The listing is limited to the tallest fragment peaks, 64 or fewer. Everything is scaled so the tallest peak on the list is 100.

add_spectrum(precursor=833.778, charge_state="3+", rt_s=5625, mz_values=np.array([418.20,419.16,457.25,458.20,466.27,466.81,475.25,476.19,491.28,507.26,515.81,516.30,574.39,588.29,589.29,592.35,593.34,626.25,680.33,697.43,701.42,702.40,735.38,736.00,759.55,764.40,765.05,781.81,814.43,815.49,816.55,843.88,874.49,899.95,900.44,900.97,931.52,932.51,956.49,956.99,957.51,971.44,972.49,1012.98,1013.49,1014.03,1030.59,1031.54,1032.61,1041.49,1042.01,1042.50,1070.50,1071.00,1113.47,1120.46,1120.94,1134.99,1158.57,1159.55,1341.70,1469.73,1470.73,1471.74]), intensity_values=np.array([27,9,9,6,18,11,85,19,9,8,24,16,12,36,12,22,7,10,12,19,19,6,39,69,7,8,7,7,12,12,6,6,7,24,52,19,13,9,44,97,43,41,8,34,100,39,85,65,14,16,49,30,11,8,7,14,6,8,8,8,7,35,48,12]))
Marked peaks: 956.99 = b(16)^2, 475.25 = y(5), 1030.59 = b(7), 1031.54 = b(7) isotope, 900.44 = b(15)^2, 1042.01 = b(18)^2, 735.38 = y(15)^2, 588.29 = y(6), 1469.73 = y(15), 1012.98 = b(17)^2, 418.20 = y(4), 515.81 = b(7)^2, 592.35 = b(2), 476.19 = y(5) isotope, 701.42 = y(7), 466.27 = b(6)^2, 931.52 = b(6), 814.43 = y(8), 589.29 = y(6) isotope, 574.39 = b(2)-H2O, 1070.50 = b(19)^2, 932.51 = b(6) isotope, 419.16 = y(4) isotope, 457.25 = y(5)-H2O, 491.28 = b(1), 1158.57 = y(12), 1134.99 = b(20)^2, 764.40 = b(12)^2, 1159.55 = y(12) isotope, 593.34 = b(2) isotope, 874.49 = b(5), 1341.70 = b(10), 702.40 = y(7) isotope, 843.88 = b(14)^2
Top hit: [TMTpro]-WTPGQGVPDVDASALLLGGEGR (prob. 99%)
Molecular formula: C104[13C]7H176N28[15N]2O35
Calculated mass: 2498.3090 Da
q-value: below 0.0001
Protein's organism: Streptomyces formicae

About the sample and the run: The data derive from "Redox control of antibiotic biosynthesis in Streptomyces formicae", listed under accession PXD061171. The sample originates from Streptomyces formicae. Sample details: material: whole-cell biomass; medium: SFM agar; time: 5 days growth. For digestion, trypsin was used. The measurements used Orbitrap Eclipse as the mass spectrometer and CID for fragmentation. Expect fragment mass errors of up to 0.5 m/z.